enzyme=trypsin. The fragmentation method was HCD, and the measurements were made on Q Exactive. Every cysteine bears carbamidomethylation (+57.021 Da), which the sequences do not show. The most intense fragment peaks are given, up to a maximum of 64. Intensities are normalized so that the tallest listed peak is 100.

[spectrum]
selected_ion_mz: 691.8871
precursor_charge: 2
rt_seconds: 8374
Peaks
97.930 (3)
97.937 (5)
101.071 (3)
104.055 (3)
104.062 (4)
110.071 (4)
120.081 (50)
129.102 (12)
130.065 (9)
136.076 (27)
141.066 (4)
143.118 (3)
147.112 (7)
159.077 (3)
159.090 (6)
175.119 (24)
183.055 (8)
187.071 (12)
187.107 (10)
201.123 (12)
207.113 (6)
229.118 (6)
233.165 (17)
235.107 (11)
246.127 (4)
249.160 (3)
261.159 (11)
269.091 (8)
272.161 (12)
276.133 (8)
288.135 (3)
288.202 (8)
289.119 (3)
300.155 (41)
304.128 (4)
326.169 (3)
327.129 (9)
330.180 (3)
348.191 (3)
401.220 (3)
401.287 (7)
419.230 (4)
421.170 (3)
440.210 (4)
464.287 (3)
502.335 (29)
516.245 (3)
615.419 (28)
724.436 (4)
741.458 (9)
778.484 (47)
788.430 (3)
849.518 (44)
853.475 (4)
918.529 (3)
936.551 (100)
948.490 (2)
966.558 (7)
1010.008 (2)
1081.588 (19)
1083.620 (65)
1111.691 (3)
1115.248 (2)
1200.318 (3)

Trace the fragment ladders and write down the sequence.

The neutral mass is 1381.760 Da for the 2+ precursor at m/z 691.8871.

y series from the C-terminal end, starting value H2O + H+ (19.018):
y1 175.119: +156.101 = R
y2 288.202: +113.083 = L/I
y3 401.287: +113.085 = L/I
y4 502.335: +101.048 = T
y5 615.419: +113.084 = L/I
y6 778.484: +163.065 = Y
y7 849.518: +71.034 = A
y8 936.551: +87.033 = S
y9 1083.620: +147.069 = F
From the last y ion to the intact peptide (MH+): 299.15 = a gap that fits L/I + W (order open)

b-ion series, N-terminus onward, starting at 1.007 (a proton):
b 187.071: +186.064 = a gap that fits W, or A + D, or E + G (order open)
b 300.155: +113.084 = L/I

Together the steps give [gap 186.064]LFSAYLTLLR, with each open stretch written as its mass. L = Leu or Ile.

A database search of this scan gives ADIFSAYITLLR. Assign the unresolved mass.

AD accounts for the 186.064 gap (calc. 186.064).
The peptide's calculated mass is 1381.761 Da.

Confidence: 99%
Labelled peaks: 120.08 -> imm. F | 136.08 -> imm. Y | 159.08 -> a2 | 175.12 -> y1 | 187.07 -> b2 | 201.12 -> int DI-CO | 207.11 -> int FS-CO | 229.12 -> int DI | 233.17 -> int IF-CO | 235.11 -> int FS | 261.16 -> int IF | 272.16 -> a3 | 288.20 -> y2 | 300.16 -> b3 | 330.18 -> int IFS-H2O | 348.19 -> int IFS | 401.29 -> y3 | 419.23 -> int IFSA | 502.34 -> y4 | 516.25 -> b5-H2O | 615.42 -> y5 | 778.48 -> y6 | 849.52 -> y7 | 936.55 -> y8 | 1083.62 -> y9